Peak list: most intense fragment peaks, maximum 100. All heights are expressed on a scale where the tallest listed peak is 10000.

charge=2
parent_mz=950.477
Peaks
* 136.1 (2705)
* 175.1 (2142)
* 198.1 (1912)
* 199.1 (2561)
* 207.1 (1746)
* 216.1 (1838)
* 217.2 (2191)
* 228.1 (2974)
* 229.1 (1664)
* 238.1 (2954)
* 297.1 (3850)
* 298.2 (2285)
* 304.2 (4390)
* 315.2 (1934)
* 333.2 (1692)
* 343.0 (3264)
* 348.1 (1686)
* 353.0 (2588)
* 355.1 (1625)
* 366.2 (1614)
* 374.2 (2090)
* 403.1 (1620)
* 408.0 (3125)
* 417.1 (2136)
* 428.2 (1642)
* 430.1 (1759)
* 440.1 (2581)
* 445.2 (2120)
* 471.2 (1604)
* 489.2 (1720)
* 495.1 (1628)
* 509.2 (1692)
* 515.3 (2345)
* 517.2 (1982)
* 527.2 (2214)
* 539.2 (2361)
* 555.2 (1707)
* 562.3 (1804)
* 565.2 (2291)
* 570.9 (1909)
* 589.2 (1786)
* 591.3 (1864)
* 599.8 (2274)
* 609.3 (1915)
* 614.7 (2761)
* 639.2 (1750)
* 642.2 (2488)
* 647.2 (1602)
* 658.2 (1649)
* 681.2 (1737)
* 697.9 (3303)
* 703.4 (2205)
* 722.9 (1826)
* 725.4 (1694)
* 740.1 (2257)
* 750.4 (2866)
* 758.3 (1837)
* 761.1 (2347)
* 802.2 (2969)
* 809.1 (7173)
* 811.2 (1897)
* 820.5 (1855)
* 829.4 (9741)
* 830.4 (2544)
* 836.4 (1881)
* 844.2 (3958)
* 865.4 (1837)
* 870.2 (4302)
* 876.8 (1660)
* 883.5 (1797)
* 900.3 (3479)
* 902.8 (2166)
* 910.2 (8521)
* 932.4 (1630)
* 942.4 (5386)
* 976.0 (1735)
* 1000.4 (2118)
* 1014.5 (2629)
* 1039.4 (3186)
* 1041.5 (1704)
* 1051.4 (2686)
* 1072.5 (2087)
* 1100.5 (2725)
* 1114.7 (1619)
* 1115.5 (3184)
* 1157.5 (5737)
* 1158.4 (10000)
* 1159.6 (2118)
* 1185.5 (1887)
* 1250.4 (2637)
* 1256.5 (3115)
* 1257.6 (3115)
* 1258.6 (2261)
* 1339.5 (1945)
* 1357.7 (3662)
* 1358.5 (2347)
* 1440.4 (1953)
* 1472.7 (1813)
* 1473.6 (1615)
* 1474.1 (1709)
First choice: VTNLDTVGSAYEYLQAR (prob. 99%)
Modifications: none; Elemental formula: C83H130N22O29; Theoretical neutral mass: 1898.9374 Da; Cleavages seen: 9 of 16; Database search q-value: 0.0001; Measured neutral mass: 1898.939 Da; Residues the ladder does not order: V1-N3, S9-A10, Y11-L14, Q15-A16
Fragment annotation: {"175.1": "y1", "374.2": "y3", "942.4": "y7", "1100.5": "y9", "1157.5": "y10", "1256.5": "y11", "1357.7": "y12", "1472.7": "y13", "315.2": "b3", "428.2": "b4", "228.1": "y2-H2O", "297.1": "b3-H2O", "725.4": "b7-H2O", "515.3": "a5", "136.1": "imm(Y)", "1358.5": "y12 isotope", "1473.6": "y13 isotope"}

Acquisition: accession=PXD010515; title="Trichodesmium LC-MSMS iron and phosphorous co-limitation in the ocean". Sample origin: Trichodesmium erythraeum IMS101. Peptides were produced with trypsin as the protease. The instrument used was Orbitrap Fusion. Fragment m/z values are accurate only to about 0.5.